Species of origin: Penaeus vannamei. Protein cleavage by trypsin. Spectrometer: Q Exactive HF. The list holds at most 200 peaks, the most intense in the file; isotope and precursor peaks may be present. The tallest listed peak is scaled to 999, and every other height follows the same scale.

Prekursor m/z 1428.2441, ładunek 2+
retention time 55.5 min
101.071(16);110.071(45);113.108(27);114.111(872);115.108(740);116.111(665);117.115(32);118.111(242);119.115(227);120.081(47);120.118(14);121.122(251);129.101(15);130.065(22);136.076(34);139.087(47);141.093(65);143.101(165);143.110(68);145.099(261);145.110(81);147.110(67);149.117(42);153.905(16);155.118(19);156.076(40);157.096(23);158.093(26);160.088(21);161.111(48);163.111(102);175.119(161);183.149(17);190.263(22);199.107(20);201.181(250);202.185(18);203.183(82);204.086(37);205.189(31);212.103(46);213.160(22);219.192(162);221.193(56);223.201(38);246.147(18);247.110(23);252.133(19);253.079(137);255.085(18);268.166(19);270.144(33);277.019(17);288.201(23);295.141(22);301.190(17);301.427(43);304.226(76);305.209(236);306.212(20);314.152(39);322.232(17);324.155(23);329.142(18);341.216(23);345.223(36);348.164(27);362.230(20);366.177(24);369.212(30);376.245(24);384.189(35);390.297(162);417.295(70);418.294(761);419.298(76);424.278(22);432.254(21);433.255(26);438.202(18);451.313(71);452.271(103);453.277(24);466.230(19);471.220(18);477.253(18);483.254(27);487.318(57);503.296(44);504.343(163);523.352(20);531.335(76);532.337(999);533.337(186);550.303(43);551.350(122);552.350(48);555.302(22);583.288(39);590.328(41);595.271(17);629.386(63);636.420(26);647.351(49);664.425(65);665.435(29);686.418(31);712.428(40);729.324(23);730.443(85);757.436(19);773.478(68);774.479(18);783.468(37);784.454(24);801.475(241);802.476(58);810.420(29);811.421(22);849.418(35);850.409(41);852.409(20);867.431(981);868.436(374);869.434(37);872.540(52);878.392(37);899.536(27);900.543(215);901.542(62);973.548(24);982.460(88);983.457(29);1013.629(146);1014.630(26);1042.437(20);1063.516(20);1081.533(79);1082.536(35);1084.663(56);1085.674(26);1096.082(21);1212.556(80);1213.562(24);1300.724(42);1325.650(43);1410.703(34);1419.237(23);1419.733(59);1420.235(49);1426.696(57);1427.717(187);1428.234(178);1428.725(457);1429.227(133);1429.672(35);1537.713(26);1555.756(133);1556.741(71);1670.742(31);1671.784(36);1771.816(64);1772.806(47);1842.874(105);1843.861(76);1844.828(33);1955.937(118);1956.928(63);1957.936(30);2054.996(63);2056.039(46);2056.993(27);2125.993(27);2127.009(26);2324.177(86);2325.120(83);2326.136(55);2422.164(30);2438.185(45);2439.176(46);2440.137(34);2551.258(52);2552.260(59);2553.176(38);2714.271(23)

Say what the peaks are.
y1 +R (175.119); y2 +I (288.201); y3 +G (345.223); y4 +S (432.254); y5 +A (503.296); y6 +S (590.328); y7 +G (647.351); y8 +Y (810.420); y9 +G (867.431); y10 +D (982.460); y11 +V (1081.533); y12 +M (1212.556); y13 +L (1325.650); y15 +ET (1555.756); y16 +D (1670.742); y17 +T (1771.816); y18 +A (1842.874); y19 +L (1955.937); y20 +V (2054.996); y21++ +A (1063.516); y23 +PT (2324.177); y24 +N (2438.185); b1 +(itraq8)-L (418.294); b2 +N (532.337); b3 +P (629.386); b4 +T (730.443); b5 +A (801.475); b6 +V (900.543); b7 +L (1013.629); b8 +A (1084.663); b10 +TD (1300.724); y1-NH3 (158.093); y9-H2O (849.418); y9-NH3 (850.409); y15-H2O (1537.713); b4-H2O (712.428); b5-H2O (783.468); b5-NH3 (784.454); b23-NH3 (2551.258); a1 (390.297); a2 (504.343); a5 (773.478); p-H2O++ (1419.237); p-NH3++ (1419.733); p++ (1428.234); int(PT) (199.107); int(NP) (212.103); int(VL) (213.160); int(PTA-H2O) (252.133); int(PTA) (270.144); int(PTAV) (369.212); int(NPTA) (384.189); imm(Y) (136.076); reporter ion (113.108); reporter ion (114.111); reporter ion (115.108); reporter ion (116.111); reporter ion (117.115); reporter ion (118.111); reporter ion (119.115); reporter ion (120.118); reporter ion (121.122); b1 13C (419.298); b2 13C (533.337); a5 13C (774.479); b5 13C (802.476); y8 13C (811.421); y9 13C (868.436); y9 13C2 (869.434); b6 13C (901.542); y10 13C (983.457); b7 13C (1014.630); y11 13C (1082.536); b8 13C (1085.674); y12 13C (1213.562); p-NH3++ 13C (1420.235); p++ 13C (1428.725); p++ 13C2 (1429.227); y17 13C (1772.806); y18 13C (1843.861); y19 13C (1956.928); y19 13C2 (1957.936); y24 13C (2439.176); b23-NH3 13C (2552.260)

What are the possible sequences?
(itraq8)-LNPTAVLATDETLMVDGYGSASGIR, probability 0.99

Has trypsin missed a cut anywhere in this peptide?
None were missed.

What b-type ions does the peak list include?
b1, b2, b3, b4, b5, b6, b7, b8 and b10.